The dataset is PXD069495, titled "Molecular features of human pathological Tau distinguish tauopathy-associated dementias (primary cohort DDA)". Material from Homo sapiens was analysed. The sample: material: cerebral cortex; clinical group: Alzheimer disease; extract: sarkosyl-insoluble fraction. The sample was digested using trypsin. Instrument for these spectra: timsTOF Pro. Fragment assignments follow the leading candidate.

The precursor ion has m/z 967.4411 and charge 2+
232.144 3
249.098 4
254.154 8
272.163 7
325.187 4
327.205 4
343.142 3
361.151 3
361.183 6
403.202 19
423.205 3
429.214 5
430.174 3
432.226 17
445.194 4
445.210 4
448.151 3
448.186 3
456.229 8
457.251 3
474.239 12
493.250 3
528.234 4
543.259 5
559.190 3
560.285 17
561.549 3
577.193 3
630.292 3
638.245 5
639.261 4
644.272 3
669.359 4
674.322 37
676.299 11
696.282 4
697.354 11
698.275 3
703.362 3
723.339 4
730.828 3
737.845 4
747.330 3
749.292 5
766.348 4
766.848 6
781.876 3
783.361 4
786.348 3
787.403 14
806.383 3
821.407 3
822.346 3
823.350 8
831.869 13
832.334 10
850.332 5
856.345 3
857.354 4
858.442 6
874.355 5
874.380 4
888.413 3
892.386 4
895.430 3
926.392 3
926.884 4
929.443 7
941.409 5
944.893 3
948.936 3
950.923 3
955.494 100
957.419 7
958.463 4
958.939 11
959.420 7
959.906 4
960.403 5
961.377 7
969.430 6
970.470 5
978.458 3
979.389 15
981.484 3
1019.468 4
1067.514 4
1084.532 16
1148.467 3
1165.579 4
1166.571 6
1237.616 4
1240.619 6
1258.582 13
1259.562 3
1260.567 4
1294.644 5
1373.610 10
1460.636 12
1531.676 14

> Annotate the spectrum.
232.14,y2+ +GR
361.18,y3+ +E
432.23,y4+ +A
560.29,y5+ +Q
674.32,y6+ +N
787.40,y7+ +L
858.44,y8+ +A
955.49,y9+ +P
1084.53,y10+ +E
1258.58,y11+ +C(+71.04)
1373.61,y12+ +D
1460.64,y13+ +S
730.83,y13++
1531.68,y14+ +A
766.35,y14++
831.87,y15++ +M
888.41,y16++ +I
272.16,b3+ +ASI
403.20,b4+ +M
474.24,b5+ +A
676.30,b7+ +SD
850.33,b8+ +C(+71.04)
979.39,b9+ +E
1260.57,b12+ +PAL
1067.51,y10-NH3+
823.35,y15-NH3++
254.15,b3-H2O+
456.23,b5-H2O+
543.26,b6-H2O+
832.33,b8-H2O+
961.38,b9-H2O+
822.35,a8+
958.94,prec-NH3++
448.15,internal ASDC(+71.04)
766.85,y14++ isotope

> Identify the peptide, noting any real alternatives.
ASIMASDC(+71.04)EPALNQAEGR (confident)

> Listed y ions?
y2, y3, y4, y5, y6, y7, y8, y9, y10, y11, y12, y13, y14, y15 and y16.

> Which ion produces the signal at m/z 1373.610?
The ion y12+ gives the peak at m/z 1373.610; it corresponds to the last 12 residues (DCEPALNQAEGR), charge 1+.

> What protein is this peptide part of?
Neurochondrin (NCDN, Q9UBB6), residues 15 to 32.